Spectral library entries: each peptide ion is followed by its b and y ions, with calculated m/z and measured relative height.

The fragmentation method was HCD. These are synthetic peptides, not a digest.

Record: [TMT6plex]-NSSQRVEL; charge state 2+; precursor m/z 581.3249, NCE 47
(132.102,15%) [y1]
(344.213,55%) [b1]
(401.722,46%) [b5(2+)]
(431.245,73%) [b2]
(451.256,5%) [b6(2+)]
(515.778,6%) [b7(2+)]
(518.277,100%) [b3]
(644.373,8%) [y5]
(646.336,57%) [b4]
(731.405,6%) [y6]
(818.437,18%) [y7]

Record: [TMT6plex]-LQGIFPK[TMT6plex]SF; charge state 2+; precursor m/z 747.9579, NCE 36
(343.254,40%) [b1]
(471.313,28%) [b2]
(528.334,32%) [b3]
(610.376,5%) [y3]
(621.902,20%) [b7(2+)]
(641.418,49%) [b4]
(665.418,11%) [b8(2+)]
(707.429,100%) [y4]
(788.487,47%) [b5]
(854.497,38%) [y5]
(885.540,1%) [b6]
(967.581,5%) [y6]
(1024.603,18%) [y7]
(1152.661,15%) [y8]

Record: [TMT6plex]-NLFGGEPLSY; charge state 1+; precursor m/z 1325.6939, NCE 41
(182.081,2%) [y1]
(269.113,3%) [y2]
(344.213,100%) [b1]
(457.297,38%) [b2]
(604.366,17%) [b3]
(661.387,18%) [b4]
(718.409,13%) [b5]
(847.451,5%) [b6]
(944.504,1%) [b7]

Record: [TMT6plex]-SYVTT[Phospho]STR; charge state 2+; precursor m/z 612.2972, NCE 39
(175.119,100%) [y1]
(276.167,10%) [y2]
(317.202,37%) [b1]
(363.199,30%) [y3]
(480.266,44%) [b2]
(579.334,65%) [b3]
(680.382,10%) [b4]

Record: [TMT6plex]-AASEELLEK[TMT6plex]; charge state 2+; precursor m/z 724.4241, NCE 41
(301.207,55%) [b1]
(372.244,36%) [b2]
(376.276,61%) [y1]
(459.276,24%) [b3]
(505.318,38%) [y2]
(588.319,40%) [b4]
(618.402,29%) [y3]
(717.362,100%) [b5]
(731.486,19%) [y4]
(830.446,57%) [b6]
(860.529,10%) [y5]
(943.530,24%) [b7]
(989.572,5%) [y6]
(1072.572,15%) [b8]
(1076.604,9%) [y7]
(1147.641,10%) [y8]

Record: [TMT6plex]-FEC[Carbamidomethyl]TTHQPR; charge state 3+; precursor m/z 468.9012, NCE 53
(175.119,69%) [y1]
(269.148,3%) [y4(2+)]
(272.172,60%) [y2]
(377.239,100%) [b1]
(400.230,16%) [y3]
(503.237,1%) [b6(2+)]
(506.281,64%) [b2]
(537.289,14%) [y4]
(666.312,11%) [b3]
(767.360,2%) [b4]

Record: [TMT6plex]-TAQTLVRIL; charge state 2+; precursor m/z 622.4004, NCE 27
(245.186,11%) [y2]
(331.218,26%) [b1]
(401.287,7%) [y3]
(402.255,9%) [b2]
(500.311,100%) [b7(2+)]
(530.314,18%) [b3]
(556.853,68%) [b8(2+)]
(631.361,24%) [b4]
(714.487,10%) [y6]
(744.445,31%) [b5]
(842.546,10%) [y7]
(843.514,12%) [b6]
(913.583,20%) [y8]

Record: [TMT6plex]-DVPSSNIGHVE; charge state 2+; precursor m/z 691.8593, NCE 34
(148.060,3%) [y1]
(247.129,8%) [y2]
(345.197,36%) [b1]
(384.188,22%) [y3]
(441.209,16%) [y4]
(444.266,45%) [b2]
(541.318,3%) [b3]
(554.293,4%) [y5]
(568.799,65%) [b9(2+)]
(618.333,17%) [b10(2+)]
(628.350,8%) [b4]
(715.382,13%) [b5]
(755.368,2%) [y7]
(829.425,61%) [b6]
(939.453,4%) [y9]
(942.509,27%) [b7]
(999.531,100%) [b8]
(1136.590,1%) [b9]

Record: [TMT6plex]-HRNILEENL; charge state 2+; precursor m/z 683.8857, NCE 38
(132.102,7%) [y1]
(246.145,13%) [y2]
(375.187,1%) [y3]
(375.732,24%) [b4(2+)]
(432.274,36%) [b5(2+)]
(496.796,100%) [b6(2+)]
(523.330,7%) [b2]
(561.317,86%) [b7(2+)]
(618.338,89%) [b8(2+)]
(637.373,7%) [b3]
(750.457,7%) [b4]
(863.541,7%) [b5]
(992.584,16%) [b6]
(1000.542,6%) [y8]
(1121.626,11%) [b7]
(1235.669,3%) [b8]

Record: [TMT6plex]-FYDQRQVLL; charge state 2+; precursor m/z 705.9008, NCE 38
(132.102,2%) [y1]
(245.186,10%) [y2]
(377.239,30%) [b1]
(470.248,31%) [b5(2+)]
(534.277,19%) [b6(2+)]
(540.302,20%) [b2]
(583.811,21%) [b7(2+)]
(628.414,4%) [y5]
(640.353,15%) [b8(2+)]
(655.329,100%) [b3]
(756.473,77%) [y6]
(783.387,9%) [b4]
(871.500,3%) [y7]
(939.489,2%) [b5]
(1034.563,7%) [y8]

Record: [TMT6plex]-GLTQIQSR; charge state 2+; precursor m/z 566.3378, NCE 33
(175.119,100%) [y1]
(262.151,3%) [y2]
(287.192,4%) [b1]
(400.276,12%) [b2]
(501.323,11%) [b3]
(503.294,3%) [y4]
(629.382,60%) [b4]
(631.352,4%) [y5]
(732.400,14%) [y6]
(742.466,34%) [b5]
(845.484,4%) [y7]
(870.525,26%) [b6]
(957.557,26%) [b7]

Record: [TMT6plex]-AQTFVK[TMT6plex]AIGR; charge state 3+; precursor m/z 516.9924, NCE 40
(175.119,90%) [y1]
(232.140,26%) [y2]
(301.207,48%) [b1]
(345.224,13%) [y3]
(387.263,11%) [y5(2+)]
(416.262,26%) [y4]
(429.266,38%) [b2]
(436.798,8%) [y6(2+)]
(510.332,14%) [y7(2+)]
(530.314,57%) [b3]
(560.856,21%) [y8(2+)]
(567.358,100%) [b6(2+)]
(602.876,73%) [b7(2+)]
(624.885,37%) [y9(2+)]
(659.418,15%) [b8(2+)]
(677.382,48%) [b4]
(687.929,44%) [b9(2+)]
(773.519,14%) [y5]
(776.450,29%) [b5]
(872.588,11%) [y6]
(1019.656,13%) [y7]
(1120.704,13%) [y8]
(1133.708,1%) [b6]
(1248.763,3%) [y9]